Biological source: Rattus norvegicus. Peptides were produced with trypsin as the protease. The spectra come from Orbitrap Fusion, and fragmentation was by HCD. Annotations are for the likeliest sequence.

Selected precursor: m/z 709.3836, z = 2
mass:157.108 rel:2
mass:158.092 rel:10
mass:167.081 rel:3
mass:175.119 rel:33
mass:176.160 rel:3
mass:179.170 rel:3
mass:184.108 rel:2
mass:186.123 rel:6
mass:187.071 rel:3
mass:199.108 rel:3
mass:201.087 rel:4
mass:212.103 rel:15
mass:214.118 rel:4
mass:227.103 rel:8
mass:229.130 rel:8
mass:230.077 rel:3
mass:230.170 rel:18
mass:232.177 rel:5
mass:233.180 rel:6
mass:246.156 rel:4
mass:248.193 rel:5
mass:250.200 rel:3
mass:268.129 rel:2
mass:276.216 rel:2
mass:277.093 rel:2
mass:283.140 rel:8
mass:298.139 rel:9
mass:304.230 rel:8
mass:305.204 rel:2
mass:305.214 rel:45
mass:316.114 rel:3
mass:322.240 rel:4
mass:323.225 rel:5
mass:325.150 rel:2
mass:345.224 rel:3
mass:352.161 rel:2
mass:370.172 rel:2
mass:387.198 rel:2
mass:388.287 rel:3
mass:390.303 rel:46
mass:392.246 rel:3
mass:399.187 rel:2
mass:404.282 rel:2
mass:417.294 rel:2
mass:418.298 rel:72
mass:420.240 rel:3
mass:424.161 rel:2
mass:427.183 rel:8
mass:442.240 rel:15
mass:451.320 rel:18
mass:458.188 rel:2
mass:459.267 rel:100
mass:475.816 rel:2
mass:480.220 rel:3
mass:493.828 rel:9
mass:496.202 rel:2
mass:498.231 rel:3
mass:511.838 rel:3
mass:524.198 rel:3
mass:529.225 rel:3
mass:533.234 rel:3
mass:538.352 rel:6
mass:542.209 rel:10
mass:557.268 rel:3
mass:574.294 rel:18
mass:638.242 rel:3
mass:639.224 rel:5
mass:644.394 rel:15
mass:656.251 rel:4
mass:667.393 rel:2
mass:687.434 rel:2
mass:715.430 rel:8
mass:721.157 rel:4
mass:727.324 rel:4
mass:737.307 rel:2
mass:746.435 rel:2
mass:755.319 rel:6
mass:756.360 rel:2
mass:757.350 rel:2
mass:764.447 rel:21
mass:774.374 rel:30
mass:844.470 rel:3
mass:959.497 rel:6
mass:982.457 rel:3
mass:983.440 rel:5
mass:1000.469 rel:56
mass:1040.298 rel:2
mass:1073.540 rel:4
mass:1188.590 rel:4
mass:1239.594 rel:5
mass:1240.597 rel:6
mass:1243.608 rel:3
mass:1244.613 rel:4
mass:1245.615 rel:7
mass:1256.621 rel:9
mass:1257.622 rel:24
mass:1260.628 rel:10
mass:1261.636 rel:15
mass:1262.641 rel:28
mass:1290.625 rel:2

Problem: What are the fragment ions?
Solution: 175.119 is y1 +R; 246.156 is y2 +A; 345.224 is y3 +V; 459.267 is y4 +N; 574.294 is y5 +D; 774.374 is y7 +AE; 1000.469 is y9 +PE; 418.298 is b1 +[TMTpro]-L; 644.394 is b3 +PE; 715.430 is b4 +A; 844.470 is b5 +E; 959.497 is b6 +D; 1073.540 is b7 +N; 157.108 is y1-H2O; 158.092 is y1-NH3; 229.130 is y2-NH3; 442.240 is y4-NH3; 557.268 is y5-NH3; 756.360 is y7-H2O; 757.350 is y7-NH3; 982.457 is y9-H2O; 983.440 is y9-NH3; 390.303 is a1; 687.434 is a4; 186.123 is int(NV-CO); 199.108 is int(PE-CO); 201.087 is int(EA); 214.118 is int(NV); 227.103 is int(PE); 230.077 is int(DN); 298.139 is int(PEA); 316.114 is int(AED); 427.183 is int(PEAE); 458.188 is int(EDNV); 542.209 is int(PEAED); 656.251 is int(PEAEDN); 305.214 is intact tag

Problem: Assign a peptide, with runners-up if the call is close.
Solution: [TMTpro]-LPEAEDNVAR 99%

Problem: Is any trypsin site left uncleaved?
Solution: No missed cleavages.

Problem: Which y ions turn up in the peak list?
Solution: y1, y2, y3, y4, y5, y7 and y9.

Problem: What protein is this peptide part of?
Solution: FERM and PDZ domain-containing protein 4 (Frmpd4, A0A8I6ALA6), residues 1178 to 1187.